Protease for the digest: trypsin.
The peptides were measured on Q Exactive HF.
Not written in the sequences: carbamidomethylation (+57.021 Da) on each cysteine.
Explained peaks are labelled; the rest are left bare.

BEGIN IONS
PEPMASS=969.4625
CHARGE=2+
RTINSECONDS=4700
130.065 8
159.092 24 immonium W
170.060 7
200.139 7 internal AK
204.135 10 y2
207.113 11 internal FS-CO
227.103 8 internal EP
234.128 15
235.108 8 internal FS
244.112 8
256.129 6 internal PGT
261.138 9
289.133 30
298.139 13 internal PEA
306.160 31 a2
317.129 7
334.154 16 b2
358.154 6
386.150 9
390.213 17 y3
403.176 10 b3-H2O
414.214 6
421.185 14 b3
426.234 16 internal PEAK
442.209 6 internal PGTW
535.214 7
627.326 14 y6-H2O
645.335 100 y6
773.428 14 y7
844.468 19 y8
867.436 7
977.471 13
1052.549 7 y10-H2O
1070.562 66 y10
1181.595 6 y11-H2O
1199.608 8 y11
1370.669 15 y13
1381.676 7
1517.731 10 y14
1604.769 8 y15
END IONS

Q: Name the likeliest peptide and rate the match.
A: WFSFGNEPEAKPGTWGK, probability 99%

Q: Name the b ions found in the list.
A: b2 and b3.

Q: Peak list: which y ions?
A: y2, y3, y6, y7, y8, y10, y11, y13, y14 and y15.